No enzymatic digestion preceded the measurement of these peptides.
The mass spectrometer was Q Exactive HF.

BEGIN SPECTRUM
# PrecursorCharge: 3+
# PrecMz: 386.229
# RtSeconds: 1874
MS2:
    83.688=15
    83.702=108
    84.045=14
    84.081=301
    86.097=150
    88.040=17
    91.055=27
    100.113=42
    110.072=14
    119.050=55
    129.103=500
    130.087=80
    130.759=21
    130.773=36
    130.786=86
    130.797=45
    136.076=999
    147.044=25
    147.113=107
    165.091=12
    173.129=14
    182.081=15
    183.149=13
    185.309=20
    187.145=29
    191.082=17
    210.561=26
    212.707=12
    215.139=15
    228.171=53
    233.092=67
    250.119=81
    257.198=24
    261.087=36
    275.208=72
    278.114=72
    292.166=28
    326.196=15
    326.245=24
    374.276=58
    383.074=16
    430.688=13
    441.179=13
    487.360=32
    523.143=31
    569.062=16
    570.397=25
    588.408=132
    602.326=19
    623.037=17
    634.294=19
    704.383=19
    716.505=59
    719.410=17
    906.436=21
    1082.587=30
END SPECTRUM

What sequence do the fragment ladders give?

The neutral mass is 1155.665 Da for the 3+ precursor at m/z 386.229.

Reading from the C-terminal end, the y series starts at water plus a proton (19.018):
y1 147.113: +128.095 = K
y2 275.208: +128.095 = K
y3 374.276: +99.068 = V
y4 487.360: +113.084 = L/I
y5 588.408: +101.048 = T
y6 716.505: +128.097 = K
From the final y ion to the full peptide (MH+): 440.17 = unidentified residues

b series, read from the N-terminus, beginning at a proton (1.007):
b2 278.114: +277.107 = a gap consistent with N + Y
b3 441.179: +163.065 = Y

So far the sequence reads (277.107 Da)YKTLVKK, with masses in place of the unread parts. Each L may be isoleucine.

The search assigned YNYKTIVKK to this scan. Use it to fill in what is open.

YN weighs 277.106, for the gap of 277.107.
The peptide's calculated mass is 1155.665 Da.

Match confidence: high
What each peak is:
- 136.076: imm(Y)
- 129.103: y1-H2O
- 84.081: imm(K-NH3)
- 86.097: imm(L/I)
- 588.408: y5
- 147.113: y1
- 250.119: a2
- 130.087: y1-NH3
- 275.208: y2
- 278.114: b2
- 716.505: y6
- 374.276: y3
- 228.171: int. VK
- 261.087: b2-NH3
- 487.360: y4
- 187.145: int. TI-CO
- 292.166: int. YK
- 570.397: y5-H2O
- 257.198: y2-H2O
- 215.139: int. TI
- 441.179: b3